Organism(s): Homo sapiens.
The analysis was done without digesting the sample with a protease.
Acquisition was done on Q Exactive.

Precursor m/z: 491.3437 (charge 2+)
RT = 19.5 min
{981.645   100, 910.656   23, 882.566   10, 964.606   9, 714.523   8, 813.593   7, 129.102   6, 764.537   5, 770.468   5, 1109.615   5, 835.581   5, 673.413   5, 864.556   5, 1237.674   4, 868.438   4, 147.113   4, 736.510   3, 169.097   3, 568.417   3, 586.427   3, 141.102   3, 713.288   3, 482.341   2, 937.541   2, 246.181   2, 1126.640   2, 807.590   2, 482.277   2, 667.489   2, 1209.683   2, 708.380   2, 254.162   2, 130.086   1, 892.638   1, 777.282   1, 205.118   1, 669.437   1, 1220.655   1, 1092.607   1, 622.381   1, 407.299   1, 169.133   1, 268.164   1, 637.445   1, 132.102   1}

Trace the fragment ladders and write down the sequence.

The precursor at m/z 491.3437, charge 2+, has a neutral mass of 980.673 Da.

Starting from water plus a proton (19.018), the y series reads from the C-terminus:
y1 147.113: +128.095 = K
y2 246.181: +99.068 = V
y ion 586.427: +340.246 = a gap (residues unknown)
y ion 714.523: +128.096 = K
y ion 813.593: +99.070 = V
y ion 910.656: +97.063 = P
What is left from the last y ion to MH+: 71.02 = A

b ladder, starting at 1.007 for a proton, read from the N-terminus:
b2 169.097: +168.090 = a gap that fits A + P (order open)
b3 268.164: +99.067 = V
b ion 637.445: +369.281 = a gap (residues unknown)
b ion 736.510: +99.065 = V
b ion 835.581: +99.071 = V
Whole peptide (MH+, less water) minus the last b ion: 128.09 = K

Given the precursor mass, the b ion at 637.445 and the y ion at 586.427 break bonds that are 241.18 apart: a gap that fits K + L/I (order open)

These steps get as far as APVK[gap 241.18]VVK, leaving the gaps open.

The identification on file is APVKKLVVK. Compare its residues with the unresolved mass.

241.18: KL, 241.179 by calculation
Peptide mass: 980.675 Da (calculated).

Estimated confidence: secure
Peak identities: 147.113 y1, 246.181 y2, 586.427 y5, 714.523 y6, 813.593 y7, 407.299 y7 2+, 910.656 y8, 169.097 b2, 268.164 b3, 637.445 b6, 736.510 b7, 835.581 b8, 129.102 y1-H2O, 130.086 y1-NH3, 141.102 a2, 482.341 p-H2O 2+